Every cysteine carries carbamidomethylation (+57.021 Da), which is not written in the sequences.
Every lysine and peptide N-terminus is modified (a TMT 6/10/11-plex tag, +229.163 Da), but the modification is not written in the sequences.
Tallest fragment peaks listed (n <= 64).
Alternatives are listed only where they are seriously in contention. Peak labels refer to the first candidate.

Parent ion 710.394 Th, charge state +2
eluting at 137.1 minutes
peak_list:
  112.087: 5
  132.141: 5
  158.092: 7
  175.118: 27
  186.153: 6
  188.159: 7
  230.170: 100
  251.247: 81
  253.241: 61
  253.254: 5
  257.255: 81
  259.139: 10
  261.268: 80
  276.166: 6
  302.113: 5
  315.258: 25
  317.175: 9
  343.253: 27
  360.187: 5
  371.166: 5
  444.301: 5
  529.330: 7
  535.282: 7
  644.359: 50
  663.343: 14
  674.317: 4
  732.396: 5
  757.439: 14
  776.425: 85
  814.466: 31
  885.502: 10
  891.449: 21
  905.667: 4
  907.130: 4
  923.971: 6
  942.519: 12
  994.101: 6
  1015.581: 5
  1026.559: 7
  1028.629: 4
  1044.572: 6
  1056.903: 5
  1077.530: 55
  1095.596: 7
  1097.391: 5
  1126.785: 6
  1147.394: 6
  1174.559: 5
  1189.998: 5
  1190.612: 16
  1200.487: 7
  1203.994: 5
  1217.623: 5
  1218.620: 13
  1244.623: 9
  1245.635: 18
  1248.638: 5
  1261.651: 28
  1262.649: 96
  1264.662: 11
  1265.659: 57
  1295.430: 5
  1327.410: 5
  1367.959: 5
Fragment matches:
| m/z | ion |
|---|---|
| 535.282 | y6 |
| 663.343 | y7 +Q |
| 776.425 | y8 +L |
| 891.449 | y9 +D |
| 1077.530 | y10 +W |
| 343.253 | b1 +L |
| 529.330 | b2 +W |
| 644.359 | b3 +D |
| 757.439 | b4 +L |
| 885.502 | b5 +Q |
| 942.519 | b6 +G |
| 1026.559 | b7-NH3 |
| 315.258 | a1 |
| 230.170 | intact tag |
Candidate: LWDLQGTTAVS, probability 90%
PTMs: only the fixed ones; Explained intensity: 35%; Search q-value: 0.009; From protein: Serine/threonine-protein phosphatase (MGAL_10B079012, A0A8B6GWK8); Position in protein: 435-445; Neutral mass: 1418.773 Da; Peptide ends: one end was not made by the enzyme; Order taken from the database: T7-S11

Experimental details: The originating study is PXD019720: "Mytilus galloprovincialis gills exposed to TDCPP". The sample was taken from Mytilus galloprovincialis. Experimental condition: run type: fraction series; material: gills; mixed conditions: control, solvent control (acetone) and TDCPP 10 µg/L at 7 and 28 days; extract: high pH reversed-phase peptide fraction; fraction: fraction 6. Protease used: trypsin. Tandem mass spectra were obtained on LTQ Orbitrap Elite.